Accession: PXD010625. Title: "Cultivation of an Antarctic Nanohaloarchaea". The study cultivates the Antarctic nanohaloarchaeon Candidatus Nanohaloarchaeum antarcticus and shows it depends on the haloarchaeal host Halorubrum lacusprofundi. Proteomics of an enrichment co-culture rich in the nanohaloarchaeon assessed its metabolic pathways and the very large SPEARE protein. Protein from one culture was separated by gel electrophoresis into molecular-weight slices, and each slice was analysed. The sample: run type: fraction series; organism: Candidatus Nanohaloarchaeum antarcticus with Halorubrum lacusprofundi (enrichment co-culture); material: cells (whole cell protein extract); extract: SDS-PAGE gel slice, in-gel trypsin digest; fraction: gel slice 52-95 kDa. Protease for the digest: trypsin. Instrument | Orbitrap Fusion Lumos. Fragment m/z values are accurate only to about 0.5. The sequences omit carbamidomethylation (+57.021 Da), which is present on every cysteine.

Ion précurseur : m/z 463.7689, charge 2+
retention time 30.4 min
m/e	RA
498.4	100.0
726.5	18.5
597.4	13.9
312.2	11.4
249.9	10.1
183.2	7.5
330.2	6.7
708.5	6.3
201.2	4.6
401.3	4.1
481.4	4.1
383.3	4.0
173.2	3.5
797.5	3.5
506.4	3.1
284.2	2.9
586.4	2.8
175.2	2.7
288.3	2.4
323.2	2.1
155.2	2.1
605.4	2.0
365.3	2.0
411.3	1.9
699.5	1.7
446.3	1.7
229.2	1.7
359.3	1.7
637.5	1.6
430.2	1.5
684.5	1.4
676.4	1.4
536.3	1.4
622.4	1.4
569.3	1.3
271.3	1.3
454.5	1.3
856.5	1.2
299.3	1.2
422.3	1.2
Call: EAEVPILR
Chance of being right: 99%
Elemental formula: C41H71N11O13 | Error: -0.0 ppm | Explained intensity: 83% | Bond coverage: 7 of 7 | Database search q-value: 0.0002
Ion assignments:
m/z 498.4: y4+
m/z 726.5: y6+
m/z 597.4: y5+
m/z 312.2: b3-H2O+
m/z 249.9: y4++
m/z 183.2: b2-H2O+
m/z 330.2: b3+
m/z 708.5: y6-H2O+
m/z 201.2: b2+
m/z 401.3: y3+
m/z 481.4: y4-NH3+
m/z 383.3: y3-H2O+
m/z 173.2: a2+
m/z 797.5: y7+
m/z 175.2: y1+
m/z 288.3: y2+